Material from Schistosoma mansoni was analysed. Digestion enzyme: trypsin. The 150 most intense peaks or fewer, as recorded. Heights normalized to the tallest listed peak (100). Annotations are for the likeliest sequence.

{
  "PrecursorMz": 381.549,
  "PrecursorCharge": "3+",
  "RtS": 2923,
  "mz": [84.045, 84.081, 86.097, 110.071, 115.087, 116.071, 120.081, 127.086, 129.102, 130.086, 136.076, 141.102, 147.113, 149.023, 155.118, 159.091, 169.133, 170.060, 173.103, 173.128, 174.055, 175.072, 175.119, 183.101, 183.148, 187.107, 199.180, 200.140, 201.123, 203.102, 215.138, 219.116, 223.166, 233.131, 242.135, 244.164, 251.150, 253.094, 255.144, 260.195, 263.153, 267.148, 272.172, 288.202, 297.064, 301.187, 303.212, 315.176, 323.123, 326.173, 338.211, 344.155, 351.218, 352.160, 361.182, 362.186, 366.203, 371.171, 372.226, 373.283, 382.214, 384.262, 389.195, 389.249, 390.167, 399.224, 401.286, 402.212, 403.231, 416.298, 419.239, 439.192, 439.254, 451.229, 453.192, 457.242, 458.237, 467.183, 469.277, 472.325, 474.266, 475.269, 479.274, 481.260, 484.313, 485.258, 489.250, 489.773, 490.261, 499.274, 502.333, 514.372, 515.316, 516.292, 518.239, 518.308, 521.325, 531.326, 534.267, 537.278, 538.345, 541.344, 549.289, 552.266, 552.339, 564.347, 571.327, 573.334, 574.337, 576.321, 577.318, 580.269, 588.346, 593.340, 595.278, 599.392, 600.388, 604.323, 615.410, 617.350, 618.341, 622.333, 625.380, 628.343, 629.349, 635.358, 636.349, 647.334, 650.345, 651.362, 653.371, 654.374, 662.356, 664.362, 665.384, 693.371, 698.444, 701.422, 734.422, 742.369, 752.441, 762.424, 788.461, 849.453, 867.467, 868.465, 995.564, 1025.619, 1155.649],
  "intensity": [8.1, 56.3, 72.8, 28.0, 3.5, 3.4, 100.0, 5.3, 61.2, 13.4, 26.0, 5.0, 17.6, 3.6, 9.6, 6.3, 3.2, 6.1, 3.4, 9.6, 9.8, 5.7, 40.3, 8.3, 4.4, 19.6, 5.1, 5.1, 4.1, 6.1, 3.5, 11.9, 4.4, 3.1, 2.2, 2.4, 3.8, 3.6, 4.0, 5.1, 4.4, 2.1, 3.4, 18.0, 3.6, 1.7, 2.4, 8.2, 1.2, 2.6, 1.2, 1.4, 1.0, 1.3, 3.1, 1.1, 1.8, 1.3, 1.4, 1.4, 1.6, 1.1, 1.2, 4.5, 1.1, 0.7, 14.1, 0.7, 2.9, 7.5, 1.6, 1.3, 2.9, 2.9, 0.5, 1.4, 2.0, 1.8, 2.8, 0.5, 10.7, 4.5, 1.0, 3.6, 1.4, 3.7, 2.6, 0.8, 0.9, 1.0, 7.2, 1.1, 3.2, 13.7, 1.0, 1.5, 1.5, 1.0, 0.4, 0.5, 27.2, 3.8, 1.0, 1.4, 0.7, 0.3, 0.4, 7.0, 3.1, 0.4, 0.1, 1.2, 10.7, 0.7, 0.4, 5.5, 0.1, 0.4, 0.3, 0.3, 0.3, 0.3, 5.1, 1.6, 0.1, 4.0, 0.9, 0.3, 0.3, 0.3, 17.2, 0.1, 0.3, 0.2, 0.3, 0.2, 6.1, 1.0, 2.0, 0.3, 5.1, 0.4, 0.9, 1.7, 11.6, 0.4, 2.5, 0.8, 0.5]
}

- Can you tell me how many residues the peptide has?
  Residues: 9.

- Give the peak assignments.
  - y1 +R, 175.12
- y2 +L, 288.20
- y3 +L, 401.29
- y4 +H, 538.35
- y5 +D, 653.37
- y6 +V, 752.44
- y7 +D, 867.47
- y8 +K, 995.56
- b4, 490.26
- y3-NH3, 384.26
- y5-H2O, 635.36
- y5-NH3, 636.35
- y6-H2O, 734.42
- y7-H2O, 849.45
- y8-NH3^2, 489.77
- internal VDH, 352.16
- immonium K-NH3, 84.08
- immonium L/I, 86.10
- immonium H, 110.07
- immonium F, 120.08
- y5 iso1, 654.37
- y7 iso1, 868.47

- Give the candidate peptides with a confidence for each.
  FKDVDHLLR (0.99)

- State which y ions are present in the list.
  y1, y2, y3, y4, y5, y6, y7 and y8.